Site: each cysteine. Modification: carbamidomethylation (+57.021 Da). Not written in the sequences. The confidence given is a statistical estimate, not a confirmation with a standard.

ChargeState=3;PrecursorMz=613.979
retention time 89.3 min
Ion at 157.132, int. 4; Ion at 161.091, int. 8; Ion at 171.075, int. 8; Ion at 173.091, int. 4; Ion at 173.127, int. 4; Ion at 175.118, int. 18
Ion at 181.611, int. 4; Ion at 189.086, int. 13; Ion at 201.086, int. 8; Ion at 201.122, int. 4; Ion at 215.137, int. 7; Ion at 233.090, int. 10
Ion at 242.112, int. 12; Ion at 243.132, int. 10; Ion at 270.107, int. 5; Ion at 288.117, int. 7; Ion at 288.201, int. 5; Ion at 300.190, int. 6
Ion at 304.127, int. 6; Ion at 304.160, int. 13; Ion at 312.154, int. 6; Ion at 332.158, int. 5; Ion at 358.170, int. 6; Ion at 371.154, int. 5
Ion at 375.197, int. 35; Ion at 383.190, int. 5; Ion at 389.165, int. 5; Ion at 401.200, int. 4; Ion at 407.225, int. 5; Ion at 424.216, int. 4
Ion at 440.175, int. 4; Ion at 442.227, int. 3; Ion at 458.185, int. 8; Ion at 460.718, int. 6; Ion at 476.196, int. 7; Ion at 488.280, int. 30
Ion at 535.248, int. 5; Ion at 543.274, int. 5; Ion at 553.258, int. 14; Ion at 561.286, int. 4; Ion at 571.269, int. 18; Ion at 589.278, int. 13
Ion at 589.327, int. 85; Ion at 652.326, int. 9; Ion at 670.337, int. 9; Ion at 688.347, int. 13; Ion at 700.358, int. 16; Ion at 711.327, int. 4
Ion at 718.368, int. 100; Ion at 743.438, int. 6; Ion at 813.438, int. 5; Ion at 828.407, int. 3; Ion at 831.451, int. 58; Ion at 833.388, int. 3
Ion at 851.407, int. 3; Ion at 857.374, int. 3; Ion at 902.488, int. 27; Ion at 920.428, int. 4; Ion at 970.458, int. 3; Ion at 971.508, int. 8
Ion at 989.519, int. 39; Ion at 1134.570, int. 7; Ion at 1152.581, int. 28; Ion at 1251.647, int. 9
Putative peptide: STAESIVYSALETLAQ[Deamidated]R
Confidence: almost certain
Molecular formula: C79H130N20O30
Theoretical neutral mass: 1838.9262 Da
Explained intensity: 86%
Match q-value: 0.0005
Identified fragments: a2 (161.09); b2-H2O (171.08); int(TA) (173.09); int(SI-CO) (173.13); y1 (175.12); b2 (189.09); int(AE) (201.09); int(SI) (201.12); int(TL) (215.14); b3-H2O (242.11); int(LE) (243.13); int(AES-H2O) (270.11); int(AES) (288.12); int(SIV) (300.19); y2 (304.16); y3-NH3 (358.17); b4-H2O (371.15); y3 (375.20); b4 (389.17); int(AESI) (401.20); y7-H2O++ (407.23); b5-H2O (458.19); b5 (476.20); y4 (488.28); a6 (561.29); b6-H2O (571.27); b6 (589.28); y5 (589.33); b7-H2O (670.34); b7 (688.35); y6-H2O (700.36); y6 (718.37); y7-H2O (813.44); y7 (831.45); b8 (851.41); y8 (902.49); b9-H2O (920.43); y9-H2O (971.51); y9 (989.52); y10-H2O (1134.57); y10 (1152.58); y11 (1251.65)

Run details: Digest: trypsin. Instrument: Orbitrap Fusion Lumos, HCD.